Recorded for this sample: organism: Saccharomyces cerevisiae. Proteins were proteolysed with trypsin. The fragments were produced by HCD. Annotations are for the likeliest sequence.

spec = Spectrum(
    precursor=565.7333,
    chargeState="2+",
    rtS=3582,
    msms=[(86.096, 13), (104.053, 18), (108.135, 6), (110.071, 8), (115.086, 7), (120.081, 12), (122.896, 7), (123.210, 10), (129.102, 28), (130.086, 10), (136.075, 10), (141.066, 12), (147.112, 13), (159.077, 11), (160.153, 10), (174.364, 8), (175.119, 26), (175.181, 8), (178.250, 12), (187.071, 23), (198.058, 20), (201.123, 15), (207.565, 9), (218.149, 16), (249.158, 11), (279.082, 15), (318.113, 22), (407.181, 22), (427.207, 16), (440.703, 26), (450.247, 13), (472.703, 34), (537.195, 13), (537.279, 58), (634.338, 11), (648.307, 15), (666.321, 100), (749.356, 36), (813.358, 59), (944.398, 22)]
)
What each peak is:
imm. M	104.053
imm. F	120.081
a2	159.077
y1	175.119
b2	187.071
MM[+15.9949] internal	279.082
b3	318.113
y6^2	407.181
y7-CH4SO^2	440.703
y3	450.247
y7^2	472.703
y4	537.279
y5-H2O	648.307
y5	666.321
y6-CH4SO	749.356
y6	813.358
y7	944.398
Peptide: ADMM[+15.9949]ESQFR
Assignment confidence: 0.99
Other contenders: none close
Elemental formula: C45H71N13O17S2
Error: -1.0 ppm
Cleavages seen: 6 of 8
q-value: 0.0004
Precursor neutral mass: 1129.452 Da